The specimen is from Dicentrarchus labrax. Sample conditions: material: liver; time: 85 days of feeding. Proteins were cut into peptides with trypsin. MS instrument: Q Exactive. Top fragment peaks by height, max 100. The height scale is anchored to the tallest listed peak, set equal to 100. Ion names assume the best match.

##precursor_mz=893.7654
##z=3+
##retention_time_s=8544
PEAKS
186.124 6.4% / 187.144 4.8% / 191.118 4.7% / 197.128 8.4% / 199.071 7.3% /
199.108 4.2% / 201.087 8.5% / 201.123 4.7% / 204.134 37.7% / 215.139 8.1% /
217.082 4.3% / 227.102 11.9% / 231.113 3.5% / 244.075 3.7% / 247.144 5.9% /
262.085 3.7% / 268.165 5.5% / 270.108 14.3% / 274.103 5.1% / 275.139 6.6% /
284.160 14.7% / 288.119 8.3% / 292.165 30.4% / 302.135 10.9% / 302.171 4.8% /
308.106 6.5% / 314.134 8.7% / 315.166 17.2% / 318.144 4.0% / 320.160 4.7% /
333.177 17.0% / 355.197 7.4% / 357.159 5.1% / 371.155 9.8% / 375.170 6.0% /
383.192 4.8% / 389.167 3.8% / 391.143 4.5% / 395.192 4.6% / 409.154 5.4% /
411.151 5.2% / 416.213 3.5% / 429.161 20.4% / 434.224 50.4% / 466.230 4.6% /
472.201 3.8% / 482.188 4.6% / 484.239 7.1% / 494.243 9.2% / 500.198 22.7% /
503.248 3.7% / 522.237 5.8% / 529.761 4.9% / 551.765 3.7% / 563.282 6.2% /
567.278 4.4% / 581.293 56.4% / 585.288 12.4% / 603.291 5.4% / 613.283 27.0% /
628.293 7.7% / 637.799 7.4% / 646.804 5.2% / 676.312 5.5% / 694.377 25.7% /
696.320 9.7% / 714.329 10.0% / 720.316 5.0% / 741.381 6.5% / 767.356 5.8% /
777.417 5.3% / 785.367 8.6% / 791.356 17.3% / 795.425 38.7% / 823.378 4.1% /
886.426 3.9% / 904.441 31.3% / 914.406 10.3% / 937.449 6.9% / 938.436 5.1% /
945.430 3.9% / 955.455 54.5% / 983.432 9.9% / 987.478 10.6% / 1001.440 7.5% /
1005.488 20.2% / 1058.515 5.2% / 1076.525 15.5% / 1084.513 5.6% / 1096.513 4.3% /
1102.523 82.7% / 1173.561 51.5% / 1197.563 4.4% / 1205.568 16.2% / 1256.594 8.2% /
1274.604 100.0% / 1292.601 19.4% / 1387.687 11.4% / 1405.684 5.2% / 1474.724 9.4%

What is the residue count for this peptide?
Residue count: 24.

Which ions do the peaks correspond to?
186.124 is y2-H2O, 187.144 is internal IT-CO, 197.128 is internal IT-H2O, 199.071 is internal ES-H2O, 199.108 is internal PE-CO, 201.087 is internal AE, 201.123 is internal SI, 204.134 is y2, 215.139 is internal IT, 217.082 is internal ES, 227.102 is internal PE, 244.075 is internal C[+57.0215]T-H2O, 262.085 is internal C[+57.0215]T, 270.108 is internal AES-H2O, 274.103 is internal SDA, 275.139 is b2-NH3, 284.160 is internal SIT-H2O, 288.119 is internal AES, 292.165 is b2, 302.135 is internal TAE, 302.171 is internal SIT, 308.106 is internal FC[+57.0215], 314.134 is internal PES, 315.166 is y3-H2O, 320.160 is internal TAF, 333.177 is y3, 355.197 is internal KPE, 357.159 is internal C[+57.0215]TL-H2O, 375.170 is internal C[+57.0215]TL, 389.167 is internal TAES, 391.143 is internal FC[+57.0215]T-H2O, 409.154 is internal FC[+57.0215]T, 416.213 is y4-H2O, 429.161 is internal PESD, 434.224 is y4, 494.243 is b9-H2O++, 500.198 is internal PESDA, 503.248 is b9++, 522.237 is internal FC[+57.0215]TL, 529.761 is b10-H2O++, 551.765 is y9++, 563.282 is y5-H2O, 581.293 is y5, 603.291 is b11++, 613.283 is internal PESDAI, 646.804 is b12++, 694.377 is y6, 720.316 is b6, 777.417 is y7-H2O, 791.356 is b7, 795.425 is y7, 886.426 is b8-H2O, 904.441 is b8, 937.449 is y8-H2O, 938.436 is y8-NH3, 955.455 is y8, 987.478 is b9-H2O, 1005.488 is b9, 1058.515 is b10-H2O, 1076.525 is b10, 1084.513 is y9-H2O, 1102.523 is y9, 1173.561 is y10, 1205.568 is b11, 1256.594 is y11-H2O, 1274.604 is y11, 1292.601 is b12, 1387.687 is y12, 1405.684 is b13, 1474.724 is y13

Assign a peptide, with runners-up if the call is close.
1) YKPESDAITAESITAFC[+57.0215]TLFTEGK, probability 0.99

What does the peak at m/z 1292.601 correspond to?
m/z 1292.601 = b12; the first 12 residues (YKPESDAITAES), charge 1+.

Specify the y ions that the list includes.
y2, y3, y4, y5, y6, y7, y8, y9, y10, y11, y12 and y13.